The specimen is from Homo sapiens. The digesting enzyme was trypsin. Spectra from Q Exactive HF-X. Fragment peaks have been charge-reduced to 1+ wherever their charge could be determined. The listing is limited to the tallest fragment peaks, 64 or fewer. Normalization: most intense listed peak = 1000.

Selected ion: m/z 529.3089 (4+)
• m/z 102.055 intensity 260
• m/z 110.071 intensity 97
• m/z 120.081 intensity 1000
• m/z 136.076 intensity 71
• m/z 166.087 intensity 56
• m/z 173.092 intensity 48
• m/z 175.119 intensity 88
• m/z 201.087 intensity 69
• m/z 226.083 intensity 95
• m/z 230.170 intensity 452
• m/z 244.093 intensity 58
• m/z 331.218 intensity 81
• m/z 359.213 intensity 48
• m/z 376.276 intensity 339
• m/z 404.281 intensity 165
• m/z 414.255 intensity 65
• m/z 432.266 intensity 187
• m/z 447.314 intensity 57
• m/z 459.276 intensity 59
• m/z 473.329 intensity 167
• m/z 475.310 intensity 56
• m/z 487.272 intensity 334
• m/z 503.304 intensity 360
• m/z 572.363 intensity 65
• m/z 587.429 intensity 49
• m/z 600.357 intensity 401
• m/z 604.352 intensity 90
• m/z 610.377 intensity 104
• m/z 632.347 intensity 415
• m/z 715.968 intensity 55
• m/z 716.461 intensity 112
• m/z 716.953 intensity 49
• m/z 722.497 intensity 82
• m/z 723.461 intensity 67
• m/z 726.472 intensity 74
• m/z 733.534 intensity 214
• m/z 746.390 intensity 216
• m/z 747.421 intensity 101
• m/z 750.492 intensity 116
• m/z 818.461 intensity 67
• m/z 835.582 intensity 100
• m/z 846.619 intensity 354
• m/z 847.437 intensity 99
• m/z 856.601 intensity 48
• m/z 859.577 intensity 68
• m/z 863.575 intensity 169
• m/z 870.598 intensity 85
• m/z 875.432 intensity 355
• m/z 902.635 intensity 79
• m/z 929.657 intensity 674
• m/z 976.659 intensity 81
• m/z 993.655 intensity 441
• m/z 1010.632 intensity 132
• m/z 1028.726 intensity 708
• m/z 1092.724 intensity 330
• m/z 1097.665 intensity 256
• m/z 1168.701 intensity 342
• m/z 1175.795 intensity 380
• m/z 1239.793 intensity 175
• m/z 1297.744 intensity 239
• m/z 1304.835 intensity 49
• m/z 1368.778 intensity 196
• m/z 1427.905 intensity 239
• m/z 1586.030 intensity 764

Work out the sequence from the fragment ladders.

Neutral mass 2113.206 Da (precursor m/z 529.3089, 4+).

y-ion series, C-terminus onward, starting at 19.018 (water plus a proton):
y1 376.276: +357.258 = K(+229.16)
y2 733.534: +357.258 = K(+229.16)
y3 846.619: +113.085 = L/I
y4 993.655: +147.036 = M(+15.99)
y5 1092.724: +99.069 = V
y6 1239.793: +147.069 = F
Taking the last y ion from MH+ leaves 874.42 = a gap, left open

b ladder, read from the N-terminal end, beginning with a proton (1.007):
b1 331.218: +330.211 = T with the terminal +229.16
b2 432.266: +101.048 = T
b3 503.304: +71.038 = A
b4 632.347: +129.043 = E
b5 746.390: +114.043 = N
b6 875.432: +129.042 = E

The peptide that matches is (tmt)-TTAENEFVM(ox)LK(tmt)K(tmt), with a calculated mass of 2113.206 Da. The mass differences alone cannot distinguish L from I.

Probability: 99%
Marked peaks: 120.081: imm F | 1028.726: y5-CH4SO | 929.657: y4-CH4SO | 230.170: whole tag | 993.655: y4 | 632.347: b4 | 1175.795: y6-CH4SO | 503.304: b3 | 875.432: b6 | 846.619: y3 | 376.276: y1 | 1092.724: y5 | 102.055: imm E | 746.390: b5 | 733.534: y2 | 432.266: b2 | 1239.793: y6 | 847.437: a6 | 604.352: a4 | 331.218: b1 | 414.255: b2-H2O | 475.310: a3 | 1304.835: y7-CH4SO